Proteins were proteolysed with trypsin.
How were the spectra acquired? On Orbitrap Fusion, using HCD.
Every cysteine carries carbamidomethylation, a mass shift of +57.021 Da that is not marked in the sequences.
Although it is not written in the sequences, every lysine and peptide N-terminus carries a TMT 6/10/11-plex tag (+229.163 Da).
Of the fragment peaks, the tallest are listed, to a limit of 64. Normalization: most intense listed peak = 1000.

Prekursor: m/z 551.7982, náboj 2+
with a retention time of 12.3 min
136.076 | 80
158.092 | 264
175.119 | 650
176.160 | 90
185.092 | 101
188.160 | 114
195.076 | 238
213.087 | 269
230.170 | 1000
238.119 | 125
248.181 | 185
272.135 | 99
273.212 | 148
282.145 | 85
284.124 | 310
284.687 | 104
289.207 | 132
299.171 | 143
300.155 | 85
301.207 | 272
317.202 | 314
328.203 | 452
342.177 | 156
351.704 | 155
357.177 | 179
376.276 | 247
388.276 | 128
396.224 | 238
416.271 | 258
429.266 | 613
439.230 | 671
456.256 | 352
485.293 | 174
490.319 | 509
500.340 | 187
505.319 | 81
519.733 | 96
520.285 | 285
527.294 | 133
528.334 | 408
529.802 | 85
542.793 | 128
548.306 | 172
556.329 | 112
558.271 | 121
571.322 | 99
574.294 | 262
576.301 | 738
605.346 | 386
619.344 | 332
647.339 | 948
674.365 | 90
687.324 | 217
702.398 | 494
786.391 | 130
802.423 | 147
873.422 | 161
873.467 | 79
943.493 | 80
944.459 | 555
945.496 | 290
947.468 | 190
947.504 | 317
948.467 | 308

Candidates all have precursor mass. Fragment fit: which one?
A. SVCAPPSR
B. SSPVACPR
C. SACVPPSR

Option A. Count the b and y ions that match: 9 for A, 3 for B and 5 for C.

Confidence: almost certain, 98%
Ion assignments: y_1-NH3 158.092; y_1 175.119; tag ion 230.170; internal PPS 282.145; a_1 289.207; b_1 317.202; y_3-NH3 342.177; a_2 388.276; b_2 416.271; y_4-NH3 439.230; y_4 456.256; y_5 527.294; p-H2O++ 542.793; a_3 548.306; b_3 576.301; a_4 619.344; b_4 647.339; y_6 687.324; y_7 786.391